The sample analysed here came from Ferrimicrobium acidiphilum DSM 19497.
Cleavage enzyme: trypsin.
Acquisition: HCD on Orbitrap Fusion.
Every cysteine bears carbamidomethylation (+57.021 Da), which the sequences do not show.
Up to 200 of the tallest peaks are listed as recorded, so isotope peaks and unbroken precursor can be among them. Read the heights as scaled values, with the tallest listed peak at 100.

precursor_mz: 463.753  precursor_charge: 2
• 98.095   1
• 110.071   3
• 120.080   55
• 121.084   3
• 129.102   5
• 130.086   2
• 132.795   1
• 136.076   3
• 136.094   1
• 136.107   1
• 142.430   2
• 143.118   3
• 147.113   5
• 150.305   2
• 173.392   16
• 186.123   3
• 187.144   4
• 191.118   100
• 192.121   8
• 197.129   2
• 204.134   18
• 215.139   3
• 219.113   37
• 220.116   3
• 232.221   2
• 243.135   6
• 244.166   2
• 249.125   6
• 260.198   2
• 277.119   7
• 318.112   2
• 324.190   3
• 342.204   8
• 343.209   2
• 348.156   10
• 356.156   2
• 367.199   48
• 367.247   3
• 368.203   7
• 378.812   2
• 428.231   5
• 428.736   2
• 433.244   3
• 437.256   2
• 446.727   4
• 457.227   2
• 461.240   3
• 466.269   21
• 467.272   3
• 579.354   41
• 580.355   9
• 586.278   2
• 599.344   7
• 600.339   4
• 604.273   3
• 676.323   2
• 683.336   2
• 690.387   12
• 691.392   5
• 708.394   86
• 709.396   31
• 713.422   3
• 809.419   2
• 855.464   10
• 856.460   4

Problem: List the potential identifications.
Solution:
#1 AFELVYGK, very strong, 99%

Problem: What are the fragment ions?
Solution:
immonium F: 120.080
immonium F M+1: 121.084
y1-H2O: 129.102
y1-NH3: 130.086
immonium Y: 136.076
y1: 147.113
y2-H2O: 186.123
a2: 191.118
a2 M+1: 192.121
y2: 204.134
internal-EL-CO: 215.139
b2: 219.113
b2 M+1: 220.116
internal-EL: 243.135
internal-FE-CO: 249.125
internal-FE: 277.119
internal-ELV-H2O: 324.190
internal-ELV: 342.204
internal-ELV M+1: 343.209
b3: 348.156
y3: 367.199
y3 M+1: 368.203
y7++: 428.231
y7++ M+1: 428.736
a4: 433.244
b4: 461.240
y4: 466.269
y4 M+1: 467.272
y5: 579.354
y5 M+1: 580.355
y6-H2O: 690.387
y6-H2O M+1: 691.392
y6: 708.394
y6 M+1: 709.396
y7: 855.464

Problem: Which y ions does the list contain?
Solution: y1, y2, y3, y4, y5, y6 and y7.

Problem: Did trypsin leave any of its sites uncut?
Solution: None present.

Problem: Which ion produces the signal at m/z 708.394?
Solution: m/z: 708.394 | Ion: y6 | Description: the last 6 residues (ELVYGK), charge 1+

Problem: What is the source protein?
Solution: Acyl carrier protein (acpP2, A0A0D8FUJ8), residues 71 to 78.